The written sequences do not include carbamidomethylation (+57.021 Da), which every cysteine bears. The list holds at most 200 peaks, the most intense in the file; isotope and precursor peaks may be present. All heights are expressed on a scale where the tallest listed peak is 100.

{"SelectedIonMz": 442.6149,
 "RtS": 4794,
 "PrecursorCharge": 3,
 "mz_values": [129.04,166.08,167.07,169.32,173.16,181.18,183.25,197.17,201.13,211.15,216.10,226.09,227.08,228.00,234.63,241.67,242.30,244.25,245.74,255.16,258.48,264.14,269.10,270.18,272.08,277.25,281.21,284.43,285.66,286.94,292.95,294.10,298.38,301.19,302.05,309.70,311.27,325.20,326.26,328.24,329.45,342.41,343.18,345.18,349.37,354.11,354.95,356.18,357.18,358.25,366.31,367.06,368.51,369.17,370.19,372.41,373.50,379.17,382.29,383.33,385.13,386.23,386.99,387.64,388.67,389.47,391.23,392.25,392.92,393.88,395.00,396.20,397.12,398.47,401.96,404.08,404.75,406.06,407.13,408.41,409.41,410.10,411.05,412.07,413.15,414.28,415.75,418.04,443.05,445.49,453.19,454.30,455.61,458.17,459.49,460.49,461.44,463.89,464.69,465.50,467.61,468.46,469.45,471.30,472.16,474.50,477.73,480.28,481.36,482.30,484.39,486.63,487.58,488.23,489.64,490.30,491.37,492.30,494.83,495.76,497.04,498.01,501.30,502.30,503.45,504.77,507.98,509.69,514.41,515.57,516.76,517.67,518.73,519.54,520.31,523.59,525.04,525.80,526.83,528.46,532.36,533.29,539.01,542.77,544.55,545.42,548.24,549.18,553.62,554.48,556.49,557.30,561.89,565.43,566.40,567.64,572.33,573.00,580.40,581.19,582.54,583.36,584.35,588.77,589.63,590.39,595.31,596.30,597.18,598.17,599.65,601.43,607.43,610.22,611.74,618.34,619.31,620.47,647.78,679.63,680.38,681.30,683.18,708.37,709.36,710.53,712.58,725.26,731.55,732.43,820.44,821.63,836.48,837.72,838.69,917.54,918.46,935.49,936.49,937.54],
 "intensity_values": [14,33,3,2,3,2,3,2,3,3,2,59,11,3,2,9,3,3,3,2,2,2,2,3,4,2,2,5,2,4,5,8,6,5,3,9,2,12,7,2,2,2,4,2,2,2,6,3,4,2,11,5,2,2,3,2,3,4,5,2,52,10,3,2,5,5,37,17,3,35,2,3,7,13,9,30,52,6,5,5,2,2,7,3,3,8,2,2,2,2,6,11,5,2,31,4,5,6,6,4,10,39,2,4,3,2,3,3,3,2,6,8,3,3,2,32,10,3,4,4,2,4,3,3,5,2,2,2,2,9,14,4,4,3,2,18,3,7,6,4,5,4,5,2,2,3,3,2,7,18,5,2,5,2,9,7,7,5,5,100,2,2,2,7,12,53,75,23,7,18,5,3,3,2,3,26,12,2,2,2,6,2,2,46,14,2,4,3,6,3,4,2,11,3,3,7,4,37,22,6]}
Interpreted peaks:
166.08	y1
241.67	b4²⁺
272.08	b2
294.10	y2
309.70	y5²⁺
366.31	y6²⁺
385.13	b3
386.23	b3 M+1
391.23	y3
459.49	b8-H2O²⁺
468.46	b8²⁺
490.30	y4
491.37	y4 M+1
516.76	b9²⁺
581.19	b10²⁺
595.31	b5
596.30	b5 M+1
618.34	y5
619.31	y5 M+1
708.37	b6
709.36	b6 M+1
836.48	b7
935.49	b8
936.49	b8 M+1
Possible sequences:
1. DRIPLIKVPKF (confidence 0.99)
Modifications: none | Calculated mass: 1324.8231 Da | Precursor mass error: -0.2 ppm | Bond coverage: 9 of 10 | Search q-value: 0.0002 | Protein's organism: Schizosaccharomyces pombe | Neutral mass: 1324.823 Da

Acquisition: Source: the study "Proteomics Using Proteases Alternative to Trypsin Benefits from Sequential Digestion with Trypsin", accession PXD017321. The sample under study is from Schizosaccharomyces pombe OY26. Experimental condition: strain: oy26; material: whole cell lysate; extract: in-gel digest with AspN. The digest was prepared with Asp-N. Acquisition: CID on LTQ Orbitrap Elite. Low-resolution MS/MS; allow 0.5 m/z on fragment masses.